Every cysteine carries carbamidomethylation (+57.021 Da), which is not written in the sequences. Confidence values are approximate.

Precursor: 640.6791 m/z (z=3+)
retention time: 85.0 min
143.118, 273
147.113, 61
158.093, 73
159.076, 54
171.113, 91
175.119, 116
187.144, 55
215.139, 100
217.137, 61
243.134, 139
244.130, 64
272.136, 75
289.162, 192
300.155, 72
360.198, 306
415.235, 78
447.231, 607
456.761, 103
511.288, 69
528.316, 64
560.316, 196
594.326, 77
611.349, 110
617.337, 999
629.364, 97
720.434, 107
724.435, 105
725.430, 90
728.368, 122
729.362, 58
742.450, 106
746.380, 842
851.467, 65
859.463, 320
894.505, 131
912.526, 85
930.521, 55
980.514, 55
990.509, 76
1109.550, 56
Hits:
  SGVK[Carbamyl]LTLSTMLEGLSAGGR	0.85
  other	0.15
Modifications: carbamylation on K4
Formula: C80H142N24O28S
Theoretical neutral mass: 1919.0146 Da
Precursor error: +0.4 ppm
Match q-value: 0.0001
Protein match: Voltage-dependent anion-selective channel protein 2 (DPMN_181893, A0A9D4DEK2)
Location: 252-270
Observed mass: 1919.015 Da
Explained peaks: 143.118 (internal GL-CO), 158.093 (y1-NH3), 159.076 (internal SA), 171.113 (internal GL), 175.119 (y1), 187.144 (internal LT-CO), 215.139 (internal LT), 243.134 (internal LE), 244.130 (b3), 272.136 (y3-NH3), 289.162 (y3), 300.155 (internal LEG), 360.198 (y4), 415.235 (b4), 447.231 (y5), 456.761 (b9-H2O²⁺), 511.288 (b5-NH3), 528.316 (b5), 560.316 (y6), 611.349 (b6-H2O), 617.337 (y7), 629.364 (b6), 724.435 (b7-H2O), 725.430 (b7-NH3), 728.368 (y8-H2O), 729.362 (y8-NH3), 742.450 (b7), 746.380 (y8), 859.463 (y9), 912.526 (b9-H2O), 930.521 (b9), 990.509 (y10)

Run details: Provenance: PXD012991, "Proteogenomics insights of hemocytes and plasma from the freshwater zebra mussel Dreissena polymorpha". Species sampled: Dreissena polymorpha. The sample was digested using trypsin. Acquisition instrument: Q Exactive.